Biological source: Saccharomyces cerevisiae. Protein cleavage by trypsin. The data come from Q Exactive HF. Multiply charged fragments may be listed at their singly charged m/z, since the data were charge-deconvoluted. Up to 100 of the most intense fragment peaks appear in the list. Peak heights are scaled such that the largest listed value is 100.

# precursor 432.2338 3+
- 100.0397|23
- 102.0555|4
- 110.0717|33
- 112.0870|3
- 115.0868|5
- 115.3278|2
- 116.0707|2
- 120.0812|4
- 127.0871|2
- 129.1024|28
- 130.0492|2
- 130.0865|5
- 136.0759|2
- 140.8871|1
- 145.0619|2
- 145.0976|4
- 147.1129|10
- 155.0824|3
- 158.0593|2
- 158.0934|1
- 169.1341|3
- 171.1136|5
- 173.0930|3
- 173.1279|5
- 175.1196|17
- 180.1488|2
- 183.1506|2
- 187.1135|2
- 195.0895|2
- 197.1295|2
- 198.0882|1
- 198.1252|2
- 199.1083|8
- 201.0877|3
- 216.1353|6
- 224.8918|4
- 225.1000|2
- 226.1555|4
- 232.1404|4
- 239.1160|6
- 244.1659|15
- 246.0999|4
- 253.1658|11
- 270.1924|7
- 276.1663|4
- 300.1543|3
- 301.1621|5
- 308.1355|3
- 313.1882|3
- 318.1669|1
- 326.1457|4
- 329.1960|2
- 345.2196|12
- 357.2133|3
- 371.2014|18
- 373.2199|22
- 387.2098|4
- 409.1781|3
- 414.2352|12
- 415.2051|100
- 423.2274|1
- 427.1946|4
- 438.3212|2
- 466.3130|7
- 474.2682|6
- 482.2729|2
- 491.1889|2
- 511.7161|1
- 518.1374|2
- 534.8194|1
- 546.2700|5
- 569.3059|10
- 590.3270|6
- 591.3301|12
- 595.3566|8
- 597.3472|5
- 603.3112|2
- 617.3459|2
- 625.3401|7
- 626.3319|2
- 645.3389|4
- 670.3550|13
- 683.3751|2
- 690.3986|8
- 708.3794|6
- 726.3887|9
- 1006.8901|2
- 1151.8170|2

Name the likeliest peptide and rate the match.
[+43.0058]-TRNPLTHSTPK - 85% / none of these - 15%

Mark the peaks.
b3 (415.2051); imm. H (110.0717); y1-18 (129.1024); y2 (244.1659); y6 (670.3550); y4-18 (414.2352); y1 (147.1129); y5 (569.3059); b6 (726.3887); internal TP (199.1083); b5 (625.3401); internal TH (239.1160); b6-18 (708.3794); internal TP-28 (171.1136); y1-17 (130.0865); b2 (301.1621); a5 (597.3472); y2-18 (226.1555); internal THST (427.1946); a3 (387.2098); internal THS (326.1457); internal THS-18 (308.1355); imm. R-17 (112.0870); internal HS (225.1000); b1 (145.0619); b7-18^2 (423.2274)

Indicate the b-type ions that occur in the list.
b1, b2, b3, b5 and b6.